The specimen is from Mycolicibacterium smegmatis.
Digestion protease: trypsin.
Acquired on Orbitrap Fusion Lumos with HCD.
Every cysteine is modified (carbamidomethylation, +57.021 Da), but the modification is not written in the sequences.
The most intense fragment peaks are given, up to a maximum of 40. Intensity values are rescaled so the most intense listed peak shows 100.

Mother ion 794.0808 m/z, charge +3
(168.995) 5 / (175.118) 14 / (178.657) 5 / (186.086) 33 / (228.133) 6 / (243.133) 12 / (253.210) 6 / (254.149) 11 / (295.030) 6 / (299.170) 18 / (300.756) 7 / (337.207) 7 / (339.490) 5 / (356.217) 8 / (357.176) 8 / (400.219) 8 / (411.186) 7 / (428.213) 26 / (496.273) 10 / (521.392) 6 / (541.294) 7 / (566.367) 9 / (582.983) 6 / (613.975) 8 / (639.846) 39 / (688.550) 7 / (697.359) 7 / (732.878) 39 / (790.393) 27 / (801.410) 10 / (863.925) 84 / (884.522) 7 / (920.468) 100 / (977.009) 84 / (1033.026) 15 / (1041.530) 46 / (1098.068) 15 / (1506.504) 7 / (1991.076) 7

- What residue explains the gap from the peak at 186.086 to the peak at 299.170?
  The gap is 113.084, which matches leucine or isoleucine (L/I), residue mass 113.084.

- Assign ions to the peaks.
  920.468 = y16^2, 977.009 = y17^2, 863.925 = y15^2, 1041.530 = y18^2, 732.878 = y13^2, 639.846 = y11^2, 186.086 = b2, 790.393 = y14^2, 428.213 = b4, 299.170 = b3, 1098.068 = y19^2, 1033.026 = y18-NH3^2, 175.118 = y1, 243.133 = int LE, 801.410 = y7, 400.219 = a4, 356.217 = int LEI, 357.176 = int NLE, 541.294 = b5, 697.359 = y12^2, 411.186 = b4-NH3, 228.133 = int NL

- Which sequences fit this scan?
  #1 ANLEILFDADLAHRPALETDR (confident)

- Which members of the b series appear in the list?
  b2, b3, b4 and b5.

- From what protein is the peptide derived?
  DUF6779 domain-containing protein (MSMEI_5940, I7FU42), residues 134 to 154; number of other genes with the same peptide: 1.

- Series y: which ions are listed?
  y1, y7, y11, y12, y13, y14, y15, y16, y17, y18 and y19.

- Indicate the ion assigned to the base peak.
  The signal at m/z 920.468 is annotated y16^2: the last 16 residues (LFDADLAHRPALETDR), charge 2+.